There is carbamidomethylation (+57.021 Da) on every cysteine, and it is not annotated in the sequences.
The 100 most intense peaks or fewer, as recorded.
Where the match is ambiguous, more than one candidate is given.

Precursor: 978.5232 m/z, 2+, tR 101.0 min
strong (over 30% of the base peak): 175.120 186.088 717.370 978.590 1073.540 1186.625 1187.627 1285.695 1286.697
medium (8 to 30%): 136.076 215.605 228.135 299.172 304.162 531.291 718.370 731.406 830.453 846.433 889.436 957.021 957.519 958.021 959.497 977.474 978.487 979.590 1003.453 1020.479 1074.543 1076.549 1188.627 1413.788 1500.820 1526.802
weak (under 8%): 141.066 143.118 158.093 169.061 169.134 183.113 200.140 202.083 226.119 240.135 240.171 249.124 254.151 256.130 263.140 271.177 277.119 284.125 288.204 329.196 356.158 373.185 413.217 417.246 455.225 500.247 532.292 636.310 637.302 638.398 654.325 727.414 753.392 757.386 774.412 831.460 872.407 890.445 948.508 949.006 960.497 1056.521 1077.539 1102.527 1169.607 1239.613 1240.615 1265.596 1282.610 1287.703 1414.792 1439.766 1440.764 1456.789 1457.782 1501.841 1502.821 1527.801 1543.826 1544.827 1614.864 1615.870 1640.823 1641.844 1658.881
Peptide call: ANINSK[Carbamyl]VLNEIWNIER - probable
PTMs: carbamylation on K6
Share of listed intensity explained: 58%
Bonds covered: 14 of 15
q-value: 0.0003
Neutral mass: 1955.032 Da
Assigned peaks: 158.093 (a2); 169.061 (b2-17); 175.120 (y1); 186.088 (b2); 200.140 (int. NI-28); 202.083 (int. NS); 228.135 (int. NI); 271.177 (a3); 299.172 (b3); 304.162 (y2); 373.185 (int. NSK[Carbamyl]); 413.217 (b4); 417.246 (y3); 500.247 (b5); 531.291 (y4); 532.292 (y4 iso1); 654.325 (b6-17); 717.370 (y5); 718.370 (y5 iso1); 753.392 (b7-17); 830.453 (y6); 831.460 (y6 iso1); 959.497 (y7); 960.497 (y7 iso1); 1056.521 (y8-17); 1073.540 (y8); 1074.543 (y8 iso1); 1169.607 (y9-17); 1186.625 (y9); 1187.627 (y9 iso1); 1188.627 (y9 iso2); 1285.695 (y10); 1286.697 (y10 iso1); 1287.703 (y10 iso2); 1439.766 (y11-17); 1440.764 (y11-17 iso1); 1456.789 (y11); 1457.782 (y11 iso1); 1526.802 (y12-17); 1527.801 (y12-17 iso1); 1543.826 (y12); 1544.827 (y12 iso1)

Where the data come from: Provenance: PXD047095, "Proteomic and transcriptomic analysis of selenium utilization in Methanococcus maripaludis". Sample origin: Methanococcus maripaludis. Sample conditions: strain: JJ (DSM 2067); genome: CP026606; material: cells; medium: McSe medium. Peptides were generated by digestion with trypsin. These are HCD spectra acquired on Q Exactive.